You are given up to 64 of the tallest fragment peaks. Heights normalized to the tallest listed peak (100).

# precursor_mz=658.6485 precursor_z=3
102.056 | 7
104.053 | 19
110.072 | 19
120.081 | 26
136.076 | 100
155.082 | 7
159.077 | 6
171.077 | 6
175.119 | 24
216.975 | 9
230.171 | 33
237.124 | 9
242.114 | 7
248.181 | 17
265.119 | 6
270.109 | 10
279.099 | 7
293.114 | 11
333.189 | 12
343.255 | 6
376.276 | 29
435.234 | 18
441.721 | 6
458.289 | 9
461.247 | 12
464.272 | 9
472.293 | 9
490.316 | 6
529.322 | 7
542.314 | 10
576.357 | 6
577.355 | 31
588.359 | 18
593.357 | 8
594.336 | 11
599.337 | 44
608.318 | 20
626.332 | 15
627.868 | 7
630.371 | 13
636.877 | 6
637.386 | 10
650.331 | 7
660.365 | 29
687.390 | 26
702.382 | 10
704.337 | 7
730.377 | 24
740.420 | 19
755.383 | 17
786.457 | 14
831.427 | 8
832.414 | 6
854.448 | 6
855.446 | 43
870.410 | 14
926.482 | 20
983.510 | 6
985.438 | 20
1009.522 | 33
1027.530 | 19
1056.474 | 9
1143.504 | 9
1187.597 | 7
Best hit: [+229.1629]-PSQGMTSADDFFQGTR - high, 99%
Mods: a TMT 6/10/11-plex tag on the N-terminus | Chemical formula: C81[13C]4H129N22[15N]O29S | Explained intensity: 31% | Cleavages seen: 12 of 15 | Source protein: Dihydropyrimidinase-related protein 1 (Crmp1, Q62950) | Residues: 79-94 | Taxon: Rattus norvegicus | Order not fixed by the main ion series: P1-Q3, G14-T15
What each peak is: y1 (175.119), y3 (333.189), y4 (461.247), y5 (608.318), y6 (755.383), y7 (870.410), y8 (985.438), y9 (1056.474), y10 (1143.504), b3 (542.314), b4 (599.337), b5 (730.377), b6 (831.427), a5 (702.382), imm. M (104.053), imm. F (120.081), cleaved tag (230.171)

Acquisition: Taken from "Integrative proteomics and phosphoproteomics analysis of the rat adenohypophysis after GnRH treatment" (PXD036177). The sample was obtained from Rattus norvegicus. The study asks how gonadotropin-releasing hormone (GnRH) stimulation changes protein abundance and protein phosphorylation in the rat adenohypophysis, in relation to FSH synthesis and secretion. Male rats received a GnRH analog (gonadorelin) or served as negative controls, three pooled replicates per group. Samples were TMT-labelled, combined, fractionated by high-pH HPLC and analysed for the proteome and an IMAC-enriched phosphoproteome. The sample: material: adenohypophysis; multiplexed conditions: negative control and GnRH (gonadorelin) treated. Proteins were subjected to digestion with trypsin. The spectra come from Q Exactive HF, and fragmentation was by HCD.